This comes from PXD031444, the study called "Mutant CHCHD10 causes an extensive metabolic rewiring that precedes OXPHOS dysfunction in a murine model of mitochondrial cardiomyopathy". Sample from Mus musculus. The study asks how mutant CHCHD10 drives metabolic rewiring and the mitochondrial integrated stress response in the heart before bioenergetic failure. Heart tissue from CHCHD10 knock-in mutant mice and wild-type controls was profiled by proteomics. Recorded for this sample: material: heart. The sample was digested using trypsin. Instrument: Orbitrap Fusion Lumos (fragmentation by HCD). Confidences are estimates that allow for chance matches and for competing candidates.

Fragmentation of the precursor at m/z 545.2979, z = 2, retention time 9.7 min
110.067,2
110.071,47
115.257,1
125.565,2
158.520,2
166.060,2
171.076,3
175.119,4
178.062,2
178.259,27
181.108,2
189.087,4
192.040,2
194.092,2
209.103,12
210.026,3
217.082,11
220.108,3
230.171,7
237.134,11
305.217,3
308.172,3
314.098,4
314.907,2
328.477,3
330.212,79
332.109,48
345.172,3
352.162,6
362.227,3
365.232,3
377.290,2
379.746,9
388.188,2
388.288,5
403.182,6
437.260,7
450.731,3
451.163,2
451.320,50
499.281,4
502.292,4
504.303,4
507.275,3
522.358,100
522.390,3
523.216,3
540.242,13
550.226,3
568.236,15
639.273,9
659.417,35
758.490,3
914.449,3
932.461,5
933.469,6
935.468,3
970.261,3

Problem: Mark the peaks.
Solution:
ion	m/z
y2	522.358
y1	451.320
b3	332.109
imm. H	110.071
y3	659.417
b5	568.236
a5	540.242
int(HA)	209.103
b2	217.082
int(VH)	237.134
y4²⁺	379.746
b6	639.273
y5²⁺	437.260
int(DVH)	352.162
b3-H2O	314.098
a2	189.087
y4	758.490
b5-H2O	550.226
int(VHA)	308.172
cleaved tag	305.217
int(HA-CO)	181.108

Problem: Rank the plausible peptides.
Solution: TDDVHAK(tmtpro)
Match confidence: 95%
Alternative assignments: -

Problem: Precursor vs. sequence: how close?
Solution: Theoretical m/z = 545.2966, thus error = +2.4 ppm.

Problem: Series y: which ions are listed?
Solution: y1, y2, y3, y4 and y5.

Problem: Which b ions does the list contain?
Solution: b2, b3, b5 and b6.